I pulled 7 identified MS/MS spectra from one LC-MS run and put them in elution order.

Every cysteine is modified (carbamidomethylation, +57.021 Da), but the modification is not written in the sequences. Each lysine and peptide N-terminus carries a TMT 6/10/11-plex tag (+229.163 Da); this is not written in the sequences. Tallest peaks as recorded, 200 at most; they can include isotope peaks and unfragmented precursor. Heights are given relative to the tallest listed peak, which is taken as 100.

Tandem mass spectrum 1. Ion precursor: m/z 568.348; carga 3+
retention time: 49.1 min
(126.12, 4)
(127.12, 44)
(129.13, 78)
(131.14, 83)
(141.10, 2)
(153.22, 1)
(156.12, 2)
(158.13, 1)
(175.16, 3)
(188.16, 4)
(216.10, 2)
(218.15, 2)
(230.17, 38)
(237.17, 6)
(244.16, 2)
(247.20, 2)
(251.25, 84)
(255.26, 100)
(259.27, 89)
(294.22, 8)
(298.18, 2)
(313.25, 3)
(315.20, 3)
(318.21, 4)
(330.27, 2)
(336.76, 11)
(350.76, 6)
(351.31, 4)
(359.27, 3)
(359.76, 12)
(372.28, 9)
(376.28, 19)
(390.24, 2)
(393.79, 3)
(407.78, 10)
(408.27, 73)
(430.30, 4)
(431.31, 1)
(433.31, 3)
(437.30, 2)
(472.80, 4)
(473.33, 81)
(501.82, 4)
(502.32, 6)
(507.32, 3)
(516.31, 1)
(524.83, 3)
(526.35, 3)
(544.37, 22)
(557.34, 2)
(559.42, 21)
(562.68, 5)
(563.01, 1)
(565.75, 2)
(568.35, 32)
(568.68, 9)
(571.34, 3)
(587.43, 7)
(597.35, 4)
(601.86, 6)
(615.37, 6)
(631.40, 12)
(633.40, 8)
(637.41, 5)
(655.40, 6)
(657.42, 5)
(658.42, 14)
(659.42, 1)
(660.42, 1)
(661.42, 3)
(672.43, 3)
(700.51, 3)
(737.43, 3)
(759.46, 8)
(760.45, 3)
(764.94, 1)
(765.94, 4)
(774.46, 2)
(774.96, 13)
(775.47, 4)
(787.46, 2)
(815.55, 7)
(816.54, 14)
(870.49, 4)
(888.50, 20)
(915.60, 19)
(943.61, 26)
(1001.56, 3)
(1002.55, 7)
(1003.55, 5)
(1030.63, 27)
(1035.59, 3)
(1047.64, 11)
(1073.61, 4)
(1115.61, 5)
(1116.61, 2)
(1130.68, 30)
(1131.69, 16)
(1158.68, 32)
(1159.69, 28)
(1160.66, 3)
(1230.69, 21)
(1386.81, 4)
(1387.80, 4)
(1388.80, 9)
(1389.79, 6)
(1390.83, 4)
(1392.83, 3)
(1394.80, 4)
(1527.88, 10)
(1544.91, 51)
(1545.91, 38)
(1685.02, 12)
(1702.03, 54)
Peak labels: 376.28 = y1 +K, 473.33 = y2 +P, 237.17 = y2++, 544.37 = y3 +A, 672.43 = y4 +Q, 759.46 = y5 +S, 888.50 = y6 +E, 587.43 = b1 +K, 294.22 = b1++, 700.51 = b2 +L, 350.76 = b2++, 815.55 = b3 +N[+0.9840], 408.27 = b3++, 472.80 = b4++ +E, 516.31 = b5++ +S, 1230.69 = b7 +QA, 526.35 = y3-H2O, 655.40 = y4-NH3, 870.49 = y6-H2O, 507.32 = b5-H2O++, 571.34 = b6-H2O++, 562.68 = p-NH3+++, 568.35 = p+++, 230.17 = cleaved tag, 126.12 = reporter ion, 127.12 = reporter ion, 129.13 = reporter ion, 131.14 = reporter ion, 563.01 = p-NH3+++ isotope
Best candidate: KLN[+0.9840]ESQAPK [high]; KLNESQAPK at M+1 [very low]

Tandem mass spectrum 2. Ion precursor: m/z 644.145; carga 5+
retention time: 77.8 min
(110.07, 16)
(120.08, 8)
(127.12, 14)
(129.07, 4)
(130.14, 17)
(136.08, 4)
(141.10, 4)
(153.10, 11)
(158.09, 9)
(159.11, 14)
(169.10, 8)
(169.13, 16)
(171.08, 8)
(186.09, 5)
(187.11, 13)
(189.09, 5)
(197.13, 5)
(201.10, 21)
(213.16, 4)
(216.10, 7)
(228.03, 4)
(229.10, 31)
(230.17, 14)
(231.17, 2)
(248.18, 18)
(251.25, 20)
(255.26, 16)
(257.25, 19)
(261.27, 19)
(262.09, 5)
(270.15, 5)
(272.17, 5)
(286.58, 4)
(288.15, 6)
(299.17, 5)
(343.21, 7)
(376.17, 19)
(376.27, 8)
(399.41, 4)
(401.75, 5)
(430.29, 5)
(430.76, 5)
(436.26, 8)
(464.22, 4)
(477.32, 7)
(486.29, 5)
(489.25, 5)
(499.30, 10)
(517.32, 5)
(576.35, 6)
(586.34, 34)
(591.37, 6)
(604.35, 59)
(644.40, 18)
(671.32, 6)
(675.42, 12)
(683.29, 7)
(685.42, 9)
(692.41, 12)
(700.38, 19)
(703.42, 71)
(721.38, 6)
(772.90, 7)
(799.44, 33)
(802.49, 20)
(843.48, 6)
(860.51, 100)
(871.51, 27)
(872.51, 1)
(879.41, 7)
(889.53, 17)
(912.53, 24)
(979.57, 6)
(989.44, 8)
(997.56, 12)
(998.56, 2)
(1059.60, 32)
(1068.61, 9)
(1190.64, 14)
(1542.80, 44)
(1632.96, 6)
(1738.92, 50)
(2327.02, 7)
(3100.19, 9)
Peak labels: 376.27 = y1 +K, 477.32 = y2 +T, 591.37 = y3 +N, 692.41 = y4 +T, 860.51 = y6 +PA, 430.76 = y6++, 997.56 = y7 +H, 499.30 = y7++, 1068.61 = y8 +A, 721.38 = y11++ +CNV, 1542.80 = y12 +T, 1738.92 = y14 +PV, 430.29 = b2 +SL, 517.32 = b3 +S, 604.35 = b4 +S, 703.42 = b5 +V, 802.49 = b6 +V, 889.53 = b7 +S, 843.48 = y6-NH3, 979.57 = y7-H2O, 586.34 = b4-H2O, 685.42 = b5-H2O, 871.51 = b7-H2O, 576.35 = a4, 675.42 = a5, 141.10 = internal-PA-CO, 159.11 = internal-SV-CO, 169.10 = internal-PA, 169.13 = internal-PV-CO, 171.08 = internal-TS-H2O, 187.11 = internal-SV, 189.09 = internal-TS, 197.13 = internal-PV, 216.10 = internal-SQ, 262.09 = internal-TC, 270.15 = internal-PAT, 671.32 = internal-PVTCNV, 110.07 = immonium H, 230.17 = cleaved tag, 127.12 = reporter ion, 130.14 = reporter ion, 231.17 = cleaved tag isotope, 872.51 = b7-H2O isotope, 998.56 = y7 isotope
Best candidate: SLSSVVSVTSSSQPVTCNVAHPATNTK [very high]

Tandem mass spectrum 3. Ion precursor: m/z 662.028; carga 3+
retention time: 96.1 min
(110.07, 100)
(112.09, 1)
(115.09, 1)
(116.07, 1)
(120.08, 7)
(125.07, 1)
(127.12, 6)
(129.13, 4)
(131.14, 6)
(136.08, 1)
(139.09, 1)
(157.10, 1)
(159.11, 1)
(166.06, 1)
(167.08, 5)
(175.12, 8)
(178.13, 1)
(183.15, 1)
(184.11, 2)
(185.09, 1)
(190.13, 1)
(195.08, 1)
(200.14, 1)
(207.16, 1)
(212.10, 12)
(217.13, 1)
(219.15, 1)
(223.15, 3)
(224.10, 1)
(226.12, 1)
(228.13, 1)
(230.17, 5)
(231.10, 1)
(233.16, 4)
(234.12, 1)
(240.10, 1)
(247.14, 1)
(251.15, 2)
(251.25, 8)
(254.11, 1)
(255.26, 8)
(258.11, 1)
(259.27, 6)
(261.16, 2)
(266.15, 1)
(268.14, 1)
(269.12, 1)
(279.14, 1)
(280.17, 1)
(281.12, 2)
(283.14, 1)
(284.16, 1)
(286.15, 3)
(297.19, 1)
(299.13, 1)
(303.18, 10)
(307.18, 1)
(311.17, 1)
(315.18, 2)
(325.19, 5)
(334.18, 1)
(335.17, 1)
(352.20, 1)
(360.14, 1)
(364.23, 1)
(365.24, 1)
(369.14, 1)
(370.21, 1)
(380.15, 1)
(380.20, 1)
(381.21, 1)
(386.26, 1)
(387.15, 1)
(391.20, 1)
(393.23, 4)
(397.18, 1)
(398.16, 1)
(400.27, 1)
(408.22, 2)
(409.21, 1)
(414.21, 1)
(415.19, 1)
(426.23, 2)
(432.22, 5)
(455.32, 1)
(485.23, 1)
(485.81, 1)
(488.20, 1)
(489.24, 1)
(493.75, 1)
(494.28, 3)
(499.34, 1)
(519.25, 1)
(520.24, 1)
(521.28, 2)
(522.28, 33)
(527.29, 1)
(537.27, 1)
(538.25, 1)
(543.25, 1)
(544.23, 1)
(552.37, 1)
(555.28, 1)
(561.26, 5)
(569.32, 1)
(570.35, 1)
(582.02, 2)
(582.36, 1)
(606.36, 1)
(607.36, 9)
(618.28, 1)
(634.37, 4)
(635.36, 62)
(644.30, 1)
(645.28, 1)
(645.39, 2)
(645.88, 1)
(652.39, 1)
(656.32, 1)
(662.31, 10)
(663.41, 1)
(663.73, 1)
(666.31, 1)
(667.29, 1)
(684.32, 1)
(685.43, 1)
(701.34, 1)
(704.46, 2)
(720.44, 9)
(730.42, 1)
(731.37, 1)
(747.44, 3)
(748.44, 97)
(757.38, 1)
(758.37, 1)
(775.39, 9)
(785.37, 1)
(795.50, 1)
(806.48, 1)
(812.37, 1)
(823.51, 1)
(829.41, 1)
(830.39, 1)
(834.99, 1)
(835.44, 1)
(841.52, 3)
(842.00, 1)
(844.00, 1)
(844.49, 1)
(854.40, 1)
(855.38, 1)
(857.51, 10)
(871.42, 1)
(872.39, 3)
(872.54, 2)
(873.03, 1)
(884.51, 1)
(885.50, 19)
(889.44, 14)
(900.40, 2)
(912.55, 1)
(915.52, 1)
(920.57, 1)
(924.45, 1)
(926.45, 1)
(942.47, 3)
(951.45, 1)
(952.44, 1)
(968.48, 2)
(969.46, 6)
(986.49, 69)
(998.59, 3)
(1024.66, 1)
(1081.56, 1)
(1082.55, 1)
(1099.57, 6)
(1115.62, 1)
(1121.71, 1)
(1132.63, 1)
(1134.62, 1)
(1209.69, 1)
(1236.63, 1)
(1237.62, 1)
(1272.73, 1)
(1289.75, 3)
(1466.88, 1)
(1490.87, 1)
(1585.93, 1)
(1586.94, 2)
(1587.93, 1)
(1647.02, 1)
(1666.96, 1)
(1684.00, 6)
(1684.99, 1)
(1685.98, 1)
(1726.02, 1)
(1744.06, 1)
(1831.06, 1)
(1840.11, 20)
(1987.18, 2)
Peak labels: 175.12 = y1 +R, 303.18 = y2 +Q, 432.22 = y3 +E, 561.26 = y4 +E, 775.39 = y6 +LT, 889.44 = y7 +N, 986.49 = y8 +P, 493.75 = y8++, 1099.57 = y9 +L, 1236.63 = y10 +H, 393.23 = b1 +Y, 522.28 = b2 +E, 635.36 = b3 +I, 748.44 = b4 +L, 885.50 = b5 +H, 998.59 = b6 +L, 1209.69 = b8 +PN, 286.15 = y2-NH3, 414.21 = y3-H2O, 415.19 = y3-NH3, 543.25 = y4-H2O, 544.23 = y4-NH3, 644.30 = y5-H2O, 645.28 = y5-NH3, 757.38 = y6-H2O, 758.37 = y6-NH3, 871.42 = y7-H2O, 968.48 = y8-H2O, 969.46 = y8-NH3, 485.23 = y8-NH3++, 1081.56 = y9-H2O, 1082.55 = y9-NH3, 365.24 = a1, 494.28 = a2, 607.36 = a3, 857.51 = a5, 184.11 = internal-PN-CO, 200.14 = internal-NL-CO, 212.10 = internal-PN, 223.15 = internal-LH-CO, 228.13 = internal-NL, 231.10 = internal-TE, 240.10 = internal-EQ-H2O, 251.15 = internal-LH, 258.11 = internal-EQ, 325.19 = internal-LPN, 360.14 = internal-TEE, 364.23 = internal-ILH, 369.14 = internal-EEQ-H2O, 387.15 = internal-EEQ, 426.23 = internal-PNLT, 488.20 = internal-TEEQ, 555.28 = internal-PNLTE, 684.32 = internal-PNLTEE, 110.07 = immonium H, 112.09 = immonium R-NH3, 136.08 = immonium Y, 230.17 = cleaved tag, 127.12 = reporter ion, 129.13 = reporter ion, 131.14 = reporter ion
Best candidate: YEILHLPNLTEEQR [very high]

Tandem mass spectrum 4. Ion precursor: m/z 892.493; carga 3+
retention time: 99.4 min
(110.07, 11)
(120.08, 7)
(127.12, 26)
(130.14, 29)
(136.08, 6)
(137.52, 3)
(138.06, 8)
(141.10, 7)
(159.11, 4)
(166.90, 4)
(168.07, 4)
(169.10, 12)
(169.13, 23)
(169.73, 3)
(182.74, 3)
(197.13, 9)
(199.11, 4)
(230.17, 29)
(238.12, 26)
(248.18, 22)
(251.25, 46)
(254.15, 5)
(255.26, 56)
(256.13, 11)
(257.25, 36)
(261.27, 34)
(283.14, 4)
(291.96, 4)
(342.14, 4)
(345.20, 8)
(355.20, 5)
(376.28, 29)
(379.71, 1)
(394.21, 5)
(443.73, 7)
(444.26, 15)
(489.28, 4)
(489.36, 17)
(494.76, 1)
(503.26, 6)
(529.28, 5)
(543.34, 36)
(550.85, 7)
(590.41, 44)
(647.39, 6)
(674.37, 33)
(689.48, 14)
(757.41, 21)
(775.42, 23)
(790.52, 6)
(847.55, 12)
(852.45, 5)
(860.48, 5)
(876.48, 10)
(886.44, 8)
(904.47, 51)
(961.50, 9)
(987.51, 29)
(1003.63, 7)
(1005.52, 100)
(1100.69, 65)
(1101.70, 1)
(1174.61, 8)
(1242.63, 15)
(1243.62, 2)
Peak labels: 376.28 = y1 +K, 489.36 = y2 +I, 590.41 = y3 +T, 689.48 = y4 +V, 790.52 = y5 +T, 847.55 = y6 +G, 1003.63 = y8 +VG, 1100.69 = y9 +P, 550.85 = y9++, 345.20 = b1 +D, 444.26 = b2 +V, 543.34 = b3 +V, 674.37 = b4 +M, 775.42 = b5 +T, 904.47 = b6 +Q[+0.9840], 1005.52 = b7 +T, 757.41 = b5-H2O, 987.51 = b7-H2O, 1242.63 = b10-H2O, 876.48 = a6, 141.10 = internal-PA-CO, 169.10 = internal-PA, 169.13 = internal-PV-CO, 197.13 = internal-PV, 199.11 = internal-TP, 238.12 = internal-PAS-H2O, 254.15 = internal-PVG, 256.13 = internal-PAS, 355.20 = internal-PASV, 230.17 = cleaved tag, 127.12 = reporter ion, 130.14 = reporter ion, 1101.70 = y9 isotope, 1243.62 = b10-H2O isotope
Best candidate: DVVMTQ[+0.9840]TPASVSEPVGGTVTIK [high]

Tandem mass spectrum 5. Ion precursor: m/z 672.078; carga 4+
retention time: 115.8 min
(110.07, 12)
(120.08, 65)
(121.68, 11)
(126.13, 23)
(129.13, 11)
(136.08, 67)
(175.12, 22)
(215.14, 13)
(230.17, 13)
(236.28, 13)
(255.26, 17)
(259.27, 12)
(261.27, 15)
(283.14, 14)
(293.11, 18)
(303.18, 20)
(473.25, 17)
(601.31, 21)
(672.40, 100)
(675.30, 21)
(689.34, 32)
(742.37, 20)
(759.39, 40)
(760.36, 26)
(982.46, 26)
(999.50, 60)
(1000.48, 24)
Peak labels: 175.12 = y1 +R, 303.18 = y2 +Q, 675.30 = y5 +NEE, 999.50 = y8 +PNL, 473.25 = b2 +DQ, 601.31 = b3 +Q, 759.39 = b5 +SA, 982.46 = y8-NH3, 293.11 = internal-YE, 120.08 = immonium F, 136.08 = immonium Y, 230.17 = cleaved tag, 126.13 = reporter ion, 129.13 = reporter ion
Best candidate: DQQSAFYEILNM[+15.9949]PNLNEEQR at M+1 [high]

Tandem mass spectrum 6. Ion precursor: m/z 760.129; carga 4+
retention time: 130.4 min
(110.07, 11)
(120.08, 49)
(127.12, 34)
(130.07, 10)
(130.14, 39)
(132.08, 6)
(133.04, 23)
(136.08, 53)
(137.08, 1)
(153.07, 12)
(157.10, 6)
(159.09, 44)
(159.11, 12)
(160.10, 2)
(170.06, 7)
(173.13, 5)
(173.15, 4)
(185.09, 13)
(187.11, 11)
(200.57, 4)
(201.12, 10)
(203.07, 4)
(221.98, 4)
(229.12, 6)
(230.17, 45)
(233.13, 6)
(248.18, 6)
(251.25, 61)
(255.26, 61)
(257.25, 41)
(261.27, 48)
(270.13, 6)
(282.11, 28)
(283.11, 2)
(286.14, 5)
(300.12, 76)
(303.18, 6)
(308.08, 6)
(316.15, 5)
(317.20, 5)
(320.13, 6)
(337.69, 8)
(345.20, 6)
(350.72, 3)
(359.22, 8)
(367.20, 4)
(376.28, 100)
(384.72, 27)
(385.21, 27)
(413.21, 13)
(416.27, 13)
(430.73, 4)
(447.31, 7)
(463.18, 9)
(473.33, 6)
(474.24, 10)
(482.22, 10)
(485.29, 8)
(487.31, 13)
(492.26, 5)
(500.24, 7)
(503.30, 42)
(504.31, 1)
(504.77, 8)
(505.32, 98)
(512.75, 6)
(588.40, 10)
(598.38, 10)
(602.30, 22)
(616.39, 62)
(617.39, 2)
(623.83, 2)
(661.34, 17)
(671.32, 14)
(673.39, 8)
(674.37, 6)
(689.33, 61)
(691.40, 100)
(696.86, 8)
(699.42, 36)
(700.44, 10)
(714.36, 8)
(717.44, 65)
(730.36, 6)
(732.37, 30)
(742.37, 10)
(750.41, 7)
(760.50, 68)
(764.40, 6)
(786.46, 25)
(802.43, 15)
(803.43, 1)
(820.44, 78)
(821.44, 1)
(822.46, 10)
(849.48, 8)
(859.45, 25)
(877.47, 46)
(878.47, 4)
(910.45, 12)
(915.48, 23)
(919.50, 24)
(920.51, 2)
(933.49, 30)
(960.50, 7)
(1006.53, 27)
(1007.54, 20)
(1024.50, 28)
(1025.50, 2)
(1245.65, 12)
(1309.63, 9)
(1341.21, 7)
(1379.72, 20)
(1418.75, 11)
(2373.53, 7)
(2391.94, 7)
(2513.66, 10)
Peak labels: 376.28 = y1 +K, 505.32 = y2 +E, 691.40 = y3 +W, 820.44 = y4 +E, 919.50 = y5 +V, 1006.53 = y6 +S, 661.34 = y9++ +SDI, 1418.75 = y10 +P, 317.20 = b1 +S, 416.27 = b2 +V, 503.30 = b3 +S, 616.39 = b4 +L, 717.44 = b5 +T, 877.47 = b6 +C, 1024.50 = b7 +M[+15.9949], 1309.63 = b10 +IN[+0.9840]G, 487.31 = y2-H2O, 673.39 = y3-H2O, 674.37 = y3-NH3, 337.69 = y3-NH3++, 802.43 = y4-H2O, 485.29 = b3-H2O, 598.38 = b4-H2O, 699.42 = b5-H2O, 859.45 = b6-H2O, 960.50 = b7-CH4SO, 588.40 = a4, 849.48 = a6, 157.10 = internal-PS-CO, 159.11 = internal-VS-CO, 173.13 = internal-SL-CO, 185.09 = internal-PS, 187.11 = internal-VS, 201.12 = internal-SL, 203.07 = internal-SD, 229.12 = internal-IN[+0.9840], 282.11 = internal-PSD-H2O, 286.14 = internal-IN[+0.9840]G, 300.12 = internal-PSD, 308.08 = internal-CM[+15.9949], 316.15 = internal-SDI, 320.13 = internal-N[+0.9840]GF, 413.21 = internal-PSDI, 463.18 = internal-YPSD, 120.08 = immonium F, 133.04 = immonium C(cam), 136.08 = immonium Y, 159.09 = immonium W, 230.17 = cleaved tag, 127.12 = reporter ion, 130.14 = reporter ion, 137.08 = immonium Y isotope, 160.10 = immonium W isotope, 283.11 = internal-PSD-H2O isotope, 504.31 = b3 isotope, 617.39 = b4 isotope, 803.43 = y4-H2O isotope, 821.44 = y4 isotope, 878.47 = b6 isotope, 920.51 = y5 isotope, 1025.50 = b7 isotope
Best candidate: SVSLTCM[+15.9949]IN[+0.9840]GFYPSDISVEWEK [high]

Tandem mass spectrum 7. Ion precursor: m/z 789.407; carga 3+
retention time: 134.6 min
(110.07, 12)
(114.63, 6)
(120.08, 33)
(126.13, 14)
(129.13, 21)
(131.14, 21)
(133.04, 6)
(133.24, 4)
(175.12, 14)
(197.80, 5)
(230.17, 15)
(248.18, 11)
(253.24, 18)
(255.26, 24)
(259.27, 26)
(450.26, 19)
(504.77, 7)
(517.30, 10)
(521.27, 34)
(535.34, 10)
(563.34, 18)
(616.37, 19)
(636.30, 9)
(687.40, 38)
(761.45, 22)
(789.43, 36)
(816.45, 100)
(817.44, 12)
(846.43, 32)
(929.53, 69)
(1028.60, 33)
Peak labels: 175.12 = y1 +R, 521.27 = y5, 636.30 = y6 +N[+0.9840], 846.43 = y8 +PL, 517.30 = b2 +TW, 616.37 = b3 +V, 687.40 = b4 +A, 816.45 = b5 +E, 929.53 = b6 +L, 1028.60 = b7 +V, 120.08 = immonium F, 133.04 = immonium C(cam), 230.17 = cleaved tag, 126.13 = reporter ion, 129.13 = reporter ion, 131.14 = reporter ion
Best candidate: TWVAELVFANCPLN[+0.9840]GTSTR [high]

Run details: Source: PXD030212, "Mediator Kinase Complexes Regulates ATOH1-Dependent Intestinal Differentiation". Origin (species): Mus musculus. Recorded for this sample: material: small intestinal organoids. The proteins were cleaved with trypsin. Spectra were acquired on Orbitrap Exploris 480.